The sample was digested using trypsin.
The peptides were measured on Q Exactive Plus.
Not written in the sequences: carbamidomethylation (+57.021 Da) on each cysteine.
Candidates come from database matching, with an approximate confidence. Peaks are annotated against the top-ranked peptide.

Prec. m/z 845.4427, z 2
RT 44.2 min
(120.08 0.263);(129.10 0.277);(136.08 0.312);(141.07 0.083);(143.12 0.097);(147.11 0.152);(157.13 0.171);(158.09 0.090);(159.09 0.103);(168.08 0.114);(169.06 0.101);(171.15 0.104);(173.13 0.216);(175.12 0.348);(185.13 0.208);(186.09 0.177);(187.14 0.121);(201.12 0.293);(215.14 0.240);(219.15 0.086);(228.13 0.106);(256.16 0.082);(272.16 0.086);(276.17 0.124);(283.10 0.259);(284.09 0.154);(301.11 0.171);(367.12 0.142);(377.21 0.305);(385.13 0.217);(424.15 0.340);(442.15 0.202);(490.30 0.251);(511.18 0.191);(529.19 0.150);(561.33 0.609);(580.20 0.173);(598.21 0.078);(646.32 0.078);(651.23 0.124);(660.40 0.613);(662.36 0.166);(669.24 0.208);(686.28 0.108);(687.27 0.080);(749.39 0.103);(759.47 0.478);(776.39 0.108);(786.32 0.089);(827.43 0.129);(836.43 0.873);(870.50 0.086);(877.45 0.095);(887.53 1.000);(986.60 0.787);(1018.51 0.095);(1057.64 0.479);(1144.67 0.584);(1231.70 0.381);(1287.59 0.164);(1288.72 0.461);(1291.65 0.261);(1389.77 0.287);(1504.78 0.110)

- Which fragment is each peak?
  175.12 [y1], 276.17 [y2], 377.21 [y3], 490.30 [y4], 561.33 [y5], 660.40 [y6], 759.47 [y7], 887.53 [y8], 986.60 [y9], 1057.64 [y10], 1144.67 [y11], 1231.70 [y12], 1288.72 [y13], 1389.77 [y14], 1504.78 [y15], 186.09 [b2], 301.11 [b3], 870.50 [y8-NH3], 168.08 [b2-H2O], 169.06 [b2-NH3], 283.10 [b3-H2O], 284.09 [b3-NH3], 385.13 [b4-NH3], 442.15 [b5-NH3], 529.19 [b6-NH3], 686.28 [b8-H2O], 786.32 [b9-NH3], 158.09 [a2], 836.43 [p-H2O(2+)], 157.13 [AL-CO internal], 185.13 [AL internal], 187.14 [LT-CO internal], 215.14 [LT internal], 228.13 [VQ internal]

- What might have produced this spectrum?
  QGDTGSSAVQVVALTTR 0.99

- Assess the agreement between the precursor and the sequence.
  m/z (calc) = 845.4419; error = +0.9 ppm.

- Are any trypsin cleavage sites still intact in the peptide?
  No site was missed.

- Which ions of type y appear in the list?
  y1, y2, y3, y4, y5, y6, y7, y8, y9, y10, y11, y12, y13, y14 and y15.

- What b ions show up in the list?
  b2 and b3.